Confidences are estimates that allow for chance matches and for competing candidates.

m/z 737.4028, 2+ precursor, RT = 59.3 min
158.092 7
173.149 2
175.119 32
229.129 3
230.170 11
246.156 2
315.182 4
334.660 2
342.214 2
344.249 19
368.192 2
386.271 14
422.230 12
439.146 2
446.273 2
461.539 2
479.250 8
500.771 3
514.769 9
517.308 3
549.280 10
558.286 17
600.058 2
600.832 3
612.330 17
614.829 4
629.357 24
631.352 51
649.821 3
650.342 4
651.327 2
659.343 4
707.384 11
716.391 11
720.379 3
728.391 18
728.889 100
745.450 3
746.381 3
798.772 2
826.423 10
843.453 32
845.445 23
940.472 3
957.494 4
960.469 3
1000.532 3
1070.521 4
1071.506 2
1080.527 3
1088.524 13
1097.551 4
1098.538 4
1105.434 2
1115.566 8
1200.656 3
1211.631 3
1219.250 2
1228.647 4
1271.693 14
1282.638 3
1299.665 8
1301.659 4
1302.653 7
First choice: [+229.1629]-RQDVDNASLAR (0.99)
Calculated monoisotopic mass: 1472.7898 Da
Intensity explained: 79%
Bonds covered: 10 of 10
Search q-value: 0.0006
Source protein: Vimentin (VIM, P08670)
Organism: Homo sapiens
Measured neutral mass: 1472.791 Da
Order taken from the database: none
Marked peaks: y1-NH3+ at 158.09, y1+ at 175.12, y2-NH3+ at 229.13, cleaved tag at 230.17, y2+ at 246.16, y3-NH3+ at 342.21, b1+ at 386.27, b5++ at 422.23, y4+ at 446.27, b6++ at 479.25, b7++ at 514.77, y5+ at 517.31, b8-H2O++ at 549.28, b8++ at 558.29, b3-NH3+ at 612.33, b9++ at 614.83, b3+ at 629.36, y6+ at 631.35, b10++ at 650.34, precursor-H2O++ at 728.39, precursor-NH3++ at 728.89, y7+ at 746.38, b5-NH3+ at 826.42, b5+ at 843.45, y8+ at 845.45, b6-NH3+ at 940.47, b6+ at 957.49, y9+ at 960.47, y10-H2O+ at 1070.52, y10-NH3+ at 1071.51, y10+ at 1088.52, b8-H2O+ at 1097.55, b8-NH3+ at 1098.54, b8+ at 1115.57, a9+ at 1200.66, b9-NH3+ at 1211.63, b9+ at 1228.65

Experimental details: The sample was sourced from Homo sapiens. Conditions of this sample: material: lung tissue; clinical group: never-smoker lung adenocarcinoma without EGFR or ALK alteration; extract: tryptic peptides, high-pH reversed-phase fraction, global proteome; fraction: 12. Protease for the digest: trypsin. Which instrument and fragmentation? Q Exactive and HCD.